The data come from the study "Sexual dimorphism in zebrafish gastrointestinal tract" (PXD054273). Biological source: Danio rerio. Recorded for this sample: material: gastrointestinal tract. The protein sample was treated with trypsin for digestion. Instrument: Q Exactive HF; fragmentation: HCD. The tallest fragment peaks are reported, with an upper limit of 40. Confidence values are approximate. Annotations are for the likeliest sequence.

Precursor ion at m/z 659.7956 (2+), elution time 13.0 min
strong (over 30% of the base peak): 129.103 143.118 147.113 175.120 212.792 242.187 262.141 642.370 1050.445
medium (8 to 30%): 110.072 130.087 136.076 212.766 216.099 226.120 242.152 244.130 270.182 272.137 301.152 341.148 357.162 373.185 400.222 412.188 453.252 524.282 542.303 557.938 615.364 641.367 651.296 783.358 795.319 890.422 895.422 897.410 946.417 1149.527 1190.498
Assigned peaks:
mz,ion
147.113,y_1 +K
262.141,y_2 +D
783.358,y_7
946.417,y_8 +Y
1190.498,y_10 +DE
244.130,b_2 +KD
795.319,b_7
129.103,y_1-H2O
130.087,y_1-NH3
226.120,b_2-H2O
136.076,Y immonium
Possible peptides:
1. KDEYGSDYVDK (near certain, 99%)
PTMs: none
Molecular formula: C57H83N13O23
Mass error: +3.2 ppm
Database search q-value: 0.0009
Cleavage: one end was not made by the enzyme
Order not fixed by the main ion series: G5-D7, Y8-V9